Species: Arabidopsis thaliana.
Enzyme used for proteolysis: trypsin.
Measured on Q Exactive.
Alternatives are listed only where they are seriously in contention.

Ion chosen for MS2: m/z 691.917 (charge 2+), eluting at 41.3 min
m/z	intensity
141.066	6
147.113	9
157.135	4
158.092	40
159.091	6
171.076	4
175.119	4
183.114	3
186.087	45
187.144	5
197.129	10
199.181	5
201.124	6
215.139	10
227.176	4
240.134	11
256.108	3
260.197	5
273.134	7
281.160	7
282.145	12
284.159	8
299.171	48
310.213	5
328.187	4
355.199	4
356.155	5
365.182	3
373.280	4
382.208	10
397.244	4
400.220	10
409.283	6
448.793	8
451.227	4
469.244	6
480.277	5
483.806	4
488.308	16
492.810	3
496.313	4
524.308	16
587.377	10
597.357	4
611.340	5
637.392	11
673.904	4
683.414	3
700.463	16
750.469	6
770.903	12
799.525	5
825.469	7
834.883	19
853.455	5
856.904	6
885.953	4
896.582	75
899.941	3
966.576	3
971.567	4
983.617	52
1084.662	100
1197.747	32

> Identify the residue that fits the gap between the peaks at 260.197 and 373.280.
Delta = 113.083; match: leucine or isoleucine (L/I) (residue mass 113.084).

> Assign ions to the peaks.
147.11 y1; 260.20 y2; 373.28 y3; 488.31 y4; 587.38 y5; 700.46 y6; 799.53 y7; 896.58 y8; 448.79 y8²⁺; 983.62 y9; 1084.66 y10; 1197.75 y11; 186.09 b2; 299.17 b3; 400.22 b4; 281.16 b3-H2O; 282.15 b3-NH3; 382.21 b4-H2O; 469.24 b5-H2O; 158.09 a2; 187.14 int(LT-CO); 197.13 int(PV); 199.18 int(II-CO); 215.14 int(LT); 227.18 int(II); 284.16 int(SPV); 310.21 int(PVL); 328.19 int(LVD); 397.24 int(SPVL); 409.28 int(PVLV); 524.31 int(PVLVD); 637.39 int(PVLVDI)

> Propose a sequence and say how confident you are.
NALTSPVLVDIIK
Reliability: high
Other candidates: none

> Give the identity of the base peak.
The m/z 1084.662 peak is y10, meaning the last 10 residues (TSPVLVDIIK), charge 1+.

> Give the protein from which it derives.
TPR5 (At1g56440, A0A178WG02), residues 391 to 403 (other genes whose proteins hold it: 3).